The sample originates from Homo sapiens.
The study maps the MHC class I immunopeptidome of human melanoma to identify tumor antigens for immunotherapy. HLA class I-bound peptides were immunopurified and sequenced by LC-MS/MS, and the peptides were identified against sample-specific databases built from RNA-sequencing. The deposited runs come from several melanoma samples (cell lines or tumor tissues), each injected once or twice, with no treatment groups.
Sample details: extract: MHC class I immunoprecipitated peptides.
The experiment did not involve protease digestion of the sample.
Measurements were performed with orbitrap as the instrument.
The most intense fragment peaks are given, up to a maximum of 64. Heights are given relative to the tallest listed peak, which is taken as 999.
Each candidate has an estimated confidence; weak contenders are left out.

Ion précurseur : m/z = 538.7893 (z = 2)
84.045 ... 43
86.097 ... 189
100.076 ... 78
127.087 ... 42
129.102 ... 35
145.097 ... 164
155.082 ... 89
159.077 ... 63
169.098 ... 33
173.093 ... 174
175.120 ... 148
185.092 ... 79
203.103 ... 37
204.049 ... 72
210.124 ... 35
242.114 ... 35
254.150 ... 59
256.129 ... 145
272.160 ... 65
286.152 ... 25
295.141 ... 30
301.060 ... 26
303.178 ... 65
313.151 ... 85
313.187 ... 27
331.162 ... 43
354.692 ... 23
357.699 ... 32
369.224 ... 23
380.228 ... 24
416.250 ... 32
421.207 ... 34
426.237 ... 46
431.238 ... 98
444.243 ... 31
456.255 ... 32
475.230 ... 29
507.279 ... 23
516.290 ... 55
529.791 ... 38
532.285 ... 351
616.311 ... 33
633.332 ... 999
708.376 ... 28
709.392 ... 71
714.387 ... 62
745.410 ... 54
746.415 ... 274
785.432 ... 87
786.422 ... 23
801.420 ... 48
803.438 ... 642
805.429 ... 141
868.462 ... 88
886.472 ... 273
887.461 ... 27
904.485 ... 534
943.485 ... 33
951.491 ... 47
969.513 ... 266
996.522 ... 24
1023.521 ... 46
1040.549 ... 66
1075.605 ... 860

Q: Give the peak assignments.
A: y5 633.332; y7 803.438; y8 904.485; y4 532.285; y6 746.415; y8-18 886.472; Imm-L/I 86.097; b2 173.093; a2 145.097; y1 175.120; b3-18 256.129; y3 431.238; b2-18 155.082; y7-18 785.432; b4-18 313.151; internal-TT-18 185.092; internal-TGL 272.160; y2 303.178; internal-TG 159.077; internal-TGL-18 254.150; b5-18 426.237; Imm-Q-17 84.045; b4 331.162; internal-TT 203.103; y5-17 616.311; a5 416.250; b5 444.243; y8-17 887.461; y2-17 286.152

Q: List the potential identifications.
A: ATTGLTTQQR
Estimated probability: 0.99

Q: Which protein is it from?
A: Dual E2 ubiquitin-conjugating enzyme/E3 ubiquitin-protein ligase BIRC6 (BIRC6, Q9NR09), residues 3747 to 3756.

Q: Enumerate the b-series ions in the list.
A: b2, b4 and b5.

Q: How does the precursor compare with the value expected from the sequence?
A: Referenced to the computed m/z of 538.7884, the error is +1.7 ppm.